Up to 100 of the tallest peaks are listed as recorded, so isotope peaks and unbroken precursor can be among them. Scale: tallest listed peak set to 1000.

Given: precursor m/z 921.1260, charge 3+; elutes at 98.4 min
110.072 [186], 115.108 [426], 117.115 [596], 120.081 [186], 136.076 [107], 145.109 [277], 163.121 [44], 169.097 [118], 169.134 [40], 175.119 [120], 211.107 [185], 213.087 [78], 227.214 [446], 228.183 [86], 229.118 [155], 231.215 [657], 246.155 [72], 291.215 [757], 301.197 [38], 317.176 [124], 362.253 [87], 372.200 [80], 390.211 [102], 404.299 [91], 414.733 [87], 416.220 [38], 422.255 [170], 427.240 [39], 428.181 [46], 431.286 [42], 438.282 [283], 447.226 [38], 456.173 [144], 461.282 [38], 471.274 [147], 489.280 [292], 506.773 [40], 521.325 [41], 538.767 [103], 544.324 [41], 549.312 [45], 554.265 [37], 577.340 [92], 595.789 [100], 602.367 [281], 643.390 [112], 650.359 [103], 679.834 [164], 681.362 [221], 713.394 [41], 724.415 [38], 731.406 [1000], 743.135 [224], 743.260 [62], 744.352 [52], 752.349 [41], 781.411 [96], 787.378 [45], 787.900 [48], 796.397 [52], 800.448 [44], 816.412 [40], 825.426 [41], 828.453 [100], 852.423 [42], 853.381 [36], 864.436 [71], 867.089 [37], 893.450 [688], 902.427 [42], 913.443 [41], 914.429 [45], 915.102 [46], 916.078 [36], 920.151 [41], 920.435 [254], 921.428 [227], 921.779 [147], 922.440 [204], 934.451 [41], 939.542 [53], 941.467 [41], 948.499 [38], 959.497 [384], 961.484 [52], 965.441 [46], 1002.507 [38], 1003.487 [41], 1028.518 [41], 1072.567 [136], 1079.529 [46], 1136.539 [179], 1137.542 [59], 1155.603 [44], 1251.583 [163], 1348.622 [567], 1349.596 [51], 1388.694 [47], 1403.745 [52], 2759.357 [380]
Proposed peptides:
- (+144.10)-NM(+15.99)DAK(+144.10)PDNPAFTNFLMEVMK(+144.10) (prob. 0.99)
Chemical formula: C113[13C]9H193N28[15N]3O35S3 | Precursor mass error: -3.2 ppm | Share of listed intensity explained: 24% | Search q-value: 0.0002 | Measured neutral mass: 2760.356 Da | Residues the ladder does not order: N1-K5, P6-D7, P9-A10, F11-T12, N13-F14
What each peak is: 115.108 tag reporter | 117.115 tag reporter | 120.081 immonium F | 145.109 cleaved tag | 291.215 y1 | 317.176 y4-NH3++ | 422.255 y2 | 521.325 y3 | 538.767 b7++ | 595.789 b8++ | 650.359 y4 | 679.834 b10++ | 744.352 b11-H2O++ | 781.411 y5 | 800.448 b5-CH4SO | 864.436 b5 | 934.451 b14++ | 1155.603 y8

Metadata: This sample is of Neisseria gonorrhoeae origin. Conditions of this sample: material: cells; medium: GC agar; time: 20 h growth; extract: whole-cell lysate, tryptic peptides; itraq channels: reference strain ATCC 49226 (114) and three cephalosporin-resistant clinical isolates (115, 116, 117). The proteins had been digested by trypsin. The data come from Q Exactive.